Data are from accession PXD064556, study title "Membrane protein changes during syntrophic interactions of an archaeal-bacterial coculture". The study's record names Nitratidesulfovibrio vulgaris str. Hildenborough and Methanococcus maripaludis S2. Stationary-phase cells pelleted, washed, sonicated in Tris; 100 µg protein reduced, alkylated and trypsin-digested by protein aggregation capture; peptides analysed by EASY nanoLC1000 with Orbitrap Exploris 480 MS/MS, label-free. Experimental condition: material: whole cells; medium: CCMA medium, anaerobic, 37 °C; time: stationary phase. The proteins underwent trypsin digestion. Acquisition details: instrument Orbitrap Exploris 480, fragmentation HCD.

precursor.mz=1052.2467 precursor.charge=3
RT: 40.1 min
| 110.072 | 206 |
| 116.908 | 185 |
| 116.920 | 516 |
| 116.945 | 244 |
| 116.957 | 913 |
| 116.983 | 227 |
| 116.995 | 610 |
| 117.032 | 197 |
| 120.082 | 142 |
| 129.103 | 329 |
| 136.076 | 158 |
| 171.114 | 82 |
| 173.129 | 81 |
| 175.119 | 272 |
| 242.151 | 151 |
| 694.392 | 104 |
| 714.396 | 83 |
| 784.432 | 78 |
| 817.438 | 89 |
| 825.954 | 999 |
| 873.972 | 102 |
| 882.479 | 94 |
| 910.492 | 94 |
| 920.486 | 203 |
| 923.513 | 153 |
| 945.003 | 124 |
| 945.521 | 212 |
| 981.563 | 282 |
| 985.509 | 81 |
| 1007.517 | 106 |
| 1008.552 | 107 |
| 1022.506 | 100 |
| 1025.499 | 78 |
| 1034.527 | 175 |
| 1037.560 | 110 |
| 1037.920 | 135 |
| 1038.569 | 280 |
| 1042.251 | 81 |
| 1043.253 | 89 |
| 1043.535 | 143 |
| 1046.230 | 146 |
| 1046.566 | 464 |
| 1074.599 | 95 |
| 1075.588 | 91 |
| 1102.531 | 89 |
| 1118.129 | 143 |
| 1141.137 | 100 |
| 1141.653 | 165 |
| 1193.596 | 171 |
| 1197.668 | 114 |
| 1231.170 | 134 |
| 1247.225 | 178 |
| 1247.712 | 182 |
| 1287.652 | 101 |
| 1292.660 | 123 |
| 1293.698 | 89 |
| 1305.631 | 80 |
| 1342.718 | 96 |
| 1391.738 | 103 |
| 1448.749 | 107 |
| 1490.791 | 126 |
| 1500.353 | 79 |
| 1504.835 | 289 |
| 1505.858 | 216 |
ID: IQNVVQELRGERIDIVVWSPEIATYAR
Reliability: highly likely
PTMs: none; Theoretical neutral mass: 3153.6935 Da; Explained intensity: 39%; Bond coverage: 9 of 26; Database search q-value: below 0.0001; Protein's organism: Nitratidesulfovibrio vulgaris; Order not shown by the fragments: I1-Q2, N3-D14, P20-E21, I22-A26
Peak identities: 136.08 is Imm-Y, 175.12 is y1, 242.15 is b2, 694.39 is y6, 817.44 is b14-17(2+), 825.95 is b14(2+), 873.97 is b15-17(2+), 882.48 is b15(2+), 920.49 is y8, 923.51 is b16-17(2+), 981.56 is b17(2+), 1007.52 is y9, 1046.23 is precursor-18(3+), 1046.57 is precursor-17(3+), 1074.60 is b18(2+), 1118.13 is b19(2+), 1193.60 is y10, 1231.17 is b21(2+), 1292.66 is y11, 1391.74 is y12, 1448.75 is y25-17(2+), 1490.79 is b26(2+), 1504.84 is y13